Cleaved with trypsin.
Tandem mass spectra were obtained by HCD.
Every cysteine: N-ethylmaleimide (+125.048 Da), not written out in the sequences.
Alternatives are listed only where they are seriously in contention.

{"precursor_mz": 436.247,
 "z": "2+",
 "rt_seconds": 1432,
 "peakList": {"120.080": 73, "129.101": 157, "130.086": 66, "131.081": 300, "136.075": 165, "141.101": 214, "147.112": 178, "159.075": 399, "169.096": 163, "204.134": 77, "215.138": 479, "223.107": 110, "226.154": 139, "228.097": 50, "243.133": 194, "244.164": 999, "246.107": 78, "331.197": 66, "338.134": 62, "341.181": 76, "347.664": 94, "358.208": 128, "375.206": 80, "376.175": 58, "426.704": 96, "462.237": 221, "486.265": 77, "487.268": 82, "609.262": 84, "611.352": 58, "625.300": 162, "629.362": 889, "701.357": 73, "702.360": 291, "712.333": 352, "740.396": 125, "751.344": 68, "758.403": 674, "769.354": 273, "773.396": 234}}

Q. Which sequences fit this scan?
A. IEGTINPK (99%)

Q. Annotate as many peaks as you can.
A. 129.10 y1-H2O, 130.09 y1-NH3, 131.08 internal-GT-CO, 147.11 y1, 159.08 internal-GT, 215.14 a2, 226.15 y2-H2O, 243.13 b2, 244.16 y2, 341.18 y3-NH3, 358.21 y3, 611.35 y6-H2O, 629.36 y6, 740.40 y7-H2O, 758.40 y7

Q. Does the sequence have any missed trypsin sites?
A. There are none.

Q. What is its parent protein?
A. RNA helicase (Rt10032_c28g6851, A0A511KTF8, Rhodotorula toruloides), residues 428 to 435; it is shared, with other genes numbering 2.

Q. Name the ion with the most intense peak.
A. For m/z 244.164, the assignment is y2: the last 2 residues (PK), charge 1+.